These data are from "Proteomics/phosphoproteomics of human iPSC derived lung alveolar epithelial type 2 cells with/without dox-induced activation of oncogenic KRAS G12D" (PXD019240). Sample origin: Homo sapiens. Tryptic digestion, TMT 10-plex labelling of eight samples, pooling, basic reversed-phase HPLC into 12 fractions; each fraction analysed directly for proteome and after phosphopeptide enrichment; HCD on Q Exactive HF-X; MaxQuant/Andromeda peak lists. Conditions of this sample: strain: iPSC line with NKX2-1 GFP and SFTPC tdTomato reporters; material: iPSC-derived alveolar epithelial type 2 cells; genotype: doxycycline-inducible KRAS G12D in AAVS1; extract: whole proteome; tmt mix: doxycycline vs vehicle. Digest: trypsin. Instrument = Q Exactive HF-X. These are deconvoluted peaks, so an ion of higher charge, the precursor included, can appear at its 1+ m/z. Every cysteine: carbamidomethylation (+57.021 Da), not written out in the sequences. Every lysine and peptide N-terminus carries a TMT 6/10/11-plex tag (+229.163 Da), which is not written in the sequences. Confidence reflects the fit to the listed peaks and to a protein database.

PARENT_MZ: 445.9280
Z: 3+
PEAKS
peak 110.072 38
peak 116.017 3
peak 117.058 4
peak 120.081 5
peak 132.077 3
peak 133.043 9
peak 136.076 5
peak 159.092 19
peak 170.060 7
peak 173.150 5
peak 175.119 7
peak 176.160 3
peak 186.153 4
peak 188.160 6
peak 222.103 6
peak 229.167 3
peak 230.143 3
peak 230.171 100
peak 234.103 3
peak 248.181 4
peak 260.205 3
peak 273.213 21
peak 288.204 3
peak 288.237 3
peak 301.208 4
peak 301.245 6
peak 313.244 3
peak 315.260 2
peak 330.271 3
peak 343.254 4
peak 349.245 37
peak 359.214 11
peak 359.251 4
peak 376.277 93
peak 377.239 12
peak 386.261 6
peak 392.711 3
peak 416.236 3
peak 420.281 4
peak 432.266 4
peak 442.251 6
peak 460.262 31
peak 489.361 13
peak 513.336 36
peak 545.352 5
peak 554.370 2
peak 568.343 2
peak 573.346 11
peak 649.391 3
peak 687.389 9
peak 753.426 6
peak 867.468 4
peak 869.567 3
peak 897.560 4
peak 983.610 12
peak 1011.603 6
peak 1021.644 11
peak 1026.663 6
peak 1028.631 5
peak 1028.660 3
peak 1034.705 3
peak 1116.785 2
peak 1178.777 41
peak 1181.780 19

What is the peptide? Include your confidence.
ETINCLK [98%]

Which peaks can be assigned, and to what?
mz,ion
133.043,immonium C(cam)
230.171,tag ion
359.214,b1
359.251,y1-NH3
376.277,y1
432.266,a2
442.251,b2-H2O
460.262,b2
489.361,y2
545.352,a3
573.346,b3
649.391,y3
687.389,b4

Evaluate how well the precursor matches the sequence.
Taking 445.9284 as the calculated m/z, the error equals -0.9 ppm.

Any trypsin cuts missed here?
No.